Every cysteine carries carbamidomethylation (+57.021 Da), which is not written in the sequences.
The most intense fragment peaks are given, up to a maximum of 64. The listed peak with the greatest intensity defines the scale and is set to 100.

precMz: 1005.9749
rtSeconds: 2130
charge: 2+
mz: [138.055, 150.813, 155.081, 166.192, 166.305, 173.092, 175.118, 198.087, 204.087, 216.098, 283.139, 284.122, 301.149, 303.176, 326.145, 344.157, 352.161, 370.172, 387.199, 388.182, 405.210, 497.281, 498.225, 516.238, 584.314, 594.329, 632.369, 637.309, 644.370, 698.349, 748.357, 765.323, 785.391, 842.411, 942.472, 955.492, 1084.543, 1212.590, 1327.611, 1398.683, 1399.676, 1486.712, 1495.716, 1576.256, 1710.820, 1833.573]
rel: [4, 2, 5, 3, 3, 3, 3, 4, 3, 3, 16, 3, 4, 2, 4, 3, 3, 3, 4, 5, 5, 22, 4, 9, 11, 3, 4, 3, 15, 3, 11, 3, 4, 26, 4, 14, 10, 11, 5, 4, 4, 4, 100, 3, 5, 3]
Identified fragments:
155.081,b2-H2O
173.092,b2
175.118,y1
198.087,int(QS-H2O)
216.098,int(QS)
283.139,b3-H2O
284.122,b3-NH3
301.149,b3
303.176,y2
326.145,int(QSQ-H2O)
344.157,int(QSQ)
370.172,b4-H2O
388.182,b4
497.281,y4
498.225,b5-H2O
516.238,b5
584.314,y5
698.349,y6
748.357,y14^2+
785.391,y7
842.411,y8
955.492,y9
1084.543,y10
1212.590,y11
1327.611,y12
1495.716,y14
1710.820,y16
Call: ATQSQPADQELGSNSPPQR
Probability: 99%
Other candidates: n/a
Formula: C81H131N27O33
Monoisotopic mass: 2009.9403 Da
Error: -2.5 ppm
Explained intensity: 79%
Bond coverage: 15 of 18
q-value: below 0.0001
Order not shown by the fragments: A1-T2, P6-A7

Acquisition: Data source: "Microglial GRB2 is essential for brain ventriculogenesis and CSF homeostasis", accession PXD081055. The sample was prepared from Mus musculus. Sample conditions: material: whole brain; genotype: microglia-specific Grb2 knockout (Cx3cr1-Cre Grb2 fl/fl); health: hydrocephalus. The peptides come from proteins digested with trypsin. MS instrument: Q Exactive Plus | fragmentation: HCD.